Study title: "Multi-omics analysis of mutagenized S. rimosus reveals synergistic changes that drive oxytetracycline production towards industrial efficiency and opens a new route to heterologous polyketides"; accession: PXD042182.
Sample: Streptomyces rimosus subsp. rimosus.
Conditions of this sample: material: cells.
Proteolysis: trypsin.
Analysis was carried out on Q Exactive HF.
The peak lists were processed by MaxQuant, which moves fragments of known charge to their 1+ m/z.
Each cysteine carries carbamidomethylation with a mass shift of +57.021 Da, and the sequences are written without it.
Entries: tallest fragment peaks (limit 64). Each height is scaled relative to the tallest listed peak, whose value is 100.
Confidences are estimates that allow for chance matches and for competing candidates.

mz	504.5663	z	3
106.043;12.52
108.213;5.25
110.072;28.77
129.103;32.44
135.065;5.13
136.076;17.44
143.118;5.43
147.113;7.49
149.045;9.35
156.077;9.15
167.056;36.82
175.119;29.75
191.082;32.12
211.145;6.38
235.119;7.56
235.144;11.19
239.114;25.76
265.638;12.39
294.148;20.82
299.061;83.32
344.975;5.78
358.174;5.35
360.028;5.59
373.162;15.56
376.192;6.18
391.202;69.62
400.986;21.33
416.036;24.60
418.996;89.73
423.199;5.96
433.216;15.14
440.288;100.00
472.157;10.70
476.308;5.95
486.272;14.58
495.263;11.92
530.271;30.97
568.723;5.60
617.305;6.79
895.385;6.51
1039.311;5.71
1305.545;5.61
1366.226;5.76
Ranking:
1. THPSPGSSSGSPGNSR (good, 90%)
PTMs: none; Molecular formula: C59H94N22O25; Monoisotopic mass: 1510.6760 Da; Intensity explained: 19%; Bond coverage: 7 of 15; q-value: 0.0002; Residues the ladder does not order: T1-H2, P3-S4, P5-G10, N14-S15
Matched peaks: immonium H 110.072; y1 175.119; b2 239.114; y5++ 265.638; y3 376.192; b4 423.199; y4 433.216; y5 530.271; y6 617.305; b10 895.385